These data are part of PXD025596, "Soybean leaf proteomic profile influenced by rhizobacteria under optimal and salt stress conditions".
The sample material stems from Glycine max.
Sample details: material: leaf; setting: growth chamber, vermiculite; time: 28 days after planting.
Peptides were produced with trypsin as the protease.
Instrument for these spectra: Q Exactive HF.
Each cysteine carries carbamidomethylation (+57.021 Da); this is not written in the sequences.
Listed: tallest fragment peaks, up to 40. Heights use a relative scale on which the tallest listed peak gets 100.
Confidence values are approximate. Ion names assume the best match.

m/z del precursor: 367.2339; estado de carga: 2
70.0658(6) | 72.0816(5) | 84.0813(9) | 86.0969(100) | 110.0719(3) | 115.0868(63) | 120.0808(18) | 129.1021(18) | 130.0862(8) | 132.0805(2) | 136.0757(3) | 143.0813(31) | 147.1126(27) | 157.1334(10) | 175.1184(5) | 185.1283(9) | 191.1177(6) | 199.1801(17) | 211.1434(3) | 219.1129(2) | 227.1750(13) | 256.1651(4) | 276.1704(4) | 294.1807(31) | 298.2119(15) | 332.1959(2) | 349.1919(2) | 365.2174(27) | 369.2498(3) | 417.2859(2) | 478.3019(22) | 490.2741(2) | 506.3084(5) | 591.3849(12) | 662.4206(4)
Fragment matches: imm(K-NH3) (84.0813), imm(L/I) (86.0969), a2 (115.0868), imm(F) (120.0808), y1-H2O (129.1021), y1-NH3 (130.0862), b2 (143.0813), y1 (147.1126), internal AL-CO (157.1334), internal AL (185.1283), internal AF-CO (191.1177), internal LL-CO (199.1801), internal AF (219.1129), internal LL (227.1750), b3 (256.1651), y2-H2O (276.1704), y2 (294.1807), internal ALL (298.2119), internal LAF (332.1959), y3 (365.2174), b4 (369.2498), y4 (478.3019), y5 (591.3849), y6 (662.4206)
Hits:
- AALLAFK: secure
Calculated mass: 732.4534 Da
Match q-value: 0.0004
Precursor neutral mass: 732.453 Da
Order not fixed by the main ion series: none